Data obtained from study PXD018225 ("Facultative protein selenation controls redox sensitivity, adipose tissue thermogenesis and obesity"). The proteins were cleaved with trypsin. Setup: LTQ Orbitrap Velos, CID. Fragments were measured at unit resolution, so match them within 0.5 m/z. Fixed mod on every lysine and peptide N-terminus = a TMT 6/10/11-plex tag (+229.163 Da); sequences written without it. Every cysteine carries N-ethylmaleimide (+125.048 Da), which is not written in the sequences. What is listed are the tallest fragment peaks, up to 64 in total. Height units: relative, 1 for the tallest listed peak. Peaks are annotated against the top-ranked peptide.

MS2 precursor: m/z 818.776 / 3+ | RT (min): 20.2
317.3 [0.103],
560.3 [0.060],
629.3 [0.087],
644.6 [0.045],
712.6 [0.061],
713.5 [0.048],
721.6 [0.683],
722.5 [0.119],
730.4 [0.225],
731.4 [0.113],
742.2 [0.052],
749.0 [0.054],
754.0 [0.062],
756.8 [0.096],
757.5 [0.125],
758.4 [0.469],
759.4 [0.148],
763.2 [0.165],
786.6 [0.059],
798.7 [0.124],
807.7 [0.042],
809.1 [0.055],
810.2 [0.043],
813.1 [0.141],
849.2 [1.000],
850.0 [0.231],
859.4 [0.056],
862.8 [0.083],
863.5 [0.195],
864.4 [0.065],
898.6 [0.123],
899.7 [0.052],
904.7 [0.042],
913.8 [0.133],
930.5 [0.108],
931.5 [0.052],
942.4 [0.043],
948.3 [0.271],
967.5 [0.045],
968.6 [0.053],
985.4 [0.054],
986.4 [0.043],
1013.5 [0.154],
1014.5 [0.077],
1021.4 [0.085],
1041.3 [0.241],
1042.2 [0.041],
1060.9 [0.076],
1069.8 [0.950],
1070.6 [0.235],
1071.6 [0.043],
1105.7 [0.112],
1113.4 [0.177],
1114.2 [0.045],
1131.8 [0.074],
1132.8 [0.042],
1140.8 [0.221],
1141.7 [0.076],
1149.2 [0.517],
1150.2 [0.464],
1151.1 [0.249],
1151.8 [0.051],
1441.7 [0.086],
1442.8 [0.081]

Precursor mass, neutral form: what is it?
Evaluating 3 × (m/z − 1.00728) gives 2453.306 Da.

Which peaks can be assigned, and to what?
560.3 -> y5+, 730.4 -> y7+, 859.4 -> y8+, 930.5 -> y9+, 644.6 -> y10++, 1441.7 -> y12+, 721.6 -> y12++, 756.8 -> y13++, 849.2 -> y15++, 913.8 -> y16++, 1021.4 -> y18++, 1069.8 -> y19++, 317.3 -> b1+, 629.3 -> b4+, 758.4 -> b5+, 942.4 -> b7+, 1013.5 -> b8+, 763.2 -> b11++, 798.7 -> b12++, 862.8 -> b13++, 898.6 -> b14++, 948.3 -> b15++, 1041.3 -> b17++, 1140.8 -> b19++, 754.0 -> b11-H2O++, 967.5 -> b16-H2O++, 1131.8 -> b19-H2O++, 813.1 -> precursor-H2O+++, 731.4 -> y7+ isotope, 759.4 -> b5+ isotope, 931.5 -> y9+ isotope, 1014.5 -> b8+ isotope, 1442.8 -> y12+ isotope

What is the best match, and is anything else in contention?
SPSQEPSAPGKAEAVGEQAR
Conf.: confident

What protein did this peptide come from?
Eukaryotic translation initiation factor 3 subunit B (Eif3b, Q8JZQ9), residues 88 to 107.

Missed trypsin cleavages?
1 altogether: after K11.

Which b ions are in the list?
b1, b4, b5, b7, b8, b11, b12, b13, b14, b15, b17 and b19.

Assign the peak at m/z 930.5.
mz=930.5; ion=y9+; description=the last 9 residues (AEAVGEQAR), charge 1+